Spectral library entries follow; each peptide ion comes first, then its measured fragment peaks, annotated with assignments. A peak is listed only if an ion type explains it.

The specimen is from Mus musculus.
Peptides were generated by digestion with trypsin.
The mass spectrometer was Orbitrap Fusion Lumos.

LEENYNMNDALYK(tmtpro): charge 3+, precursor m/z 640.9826
m=136.075 h=3967 = imm. Y
m=215.138 h=989 = a(2)
m=230.077 h=485 = internal-ND
m=243.133 h=1075 = b(2)
m=244.092 h=479 = internal-EN
m=246.090 h=282 = internal-NM
m=278.113 h=598 = internal-NY
m=301.113 h=304 = internal-NDA
m=305.214 h=1650 = cleaved tag
m=361.117 h=316 = internal-MND
m=451.319 h=10000 = y(1)
m=614.382 h=9404 = y(2)
m=649.285 h=660 = b(5)
m=727.466 h=1095 = y(3)
m=746.297 h=352 = b(6)-NH3
m=763.323 h=370 = b(6)
Est. probability: 99%

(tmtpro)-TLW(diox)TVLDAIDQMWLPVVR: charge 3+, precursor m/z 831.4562
m=158.092 h=2107 = y(1)-NH3
m=175.118 h=7302 = y(1)
m=305.214 h=2788 = cleaved tag
m=453.282 h=2304 = y(4)-NH3
m=519.345 h=2783 = b(2)
m=583.392 h=3601 = y(5)
m=737.414 h=5240 = b(3)
m=769.470 h=6286 = y(6)
m=820.450 h=6316 = b(4)-H2O
m=838.461 h=10000 = b(4)
m=900.510 h=2836 = y(7)
m=919.518 h=2990 = b(5)-H2O
m=937.530 h=6691 = b(5)
m=1028.568 h=4370 = y(8)
m=1050.613 h=2437 = b(6)
m=1143.595 h=4150 = y(9)
m=1165.640 h=3038 = b(7)
m=1236.678 h=2546 = b(8)
Est. probability: 90%

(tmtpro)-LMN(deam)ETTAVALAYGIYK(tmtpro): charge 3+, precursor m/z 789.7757
m=136.075 h=3135 = imm. Y
m=305.214 h=3936 = cleaved tag
m=390.303 h=1359 = a(1)
m=418.298 h=4703 = b(1)
m=451.319 h=10000 = y(1)
m=614.382 h=2978 = y(2)
m=784.487 h=1431 = y(4)
m=793.407 h=2589 = b(4)
m=947.550 h=1076 = y(5)
m=977.492 h=3764 = b(6)-H2O
m=1048.529 h=5915 = b(7)-H2O
m=1066.541 h=4259 = b(7)
m=1165.608 h=1713 = b(8)
m=1236.644 h=1343 = b(9)
Est. probability: 90%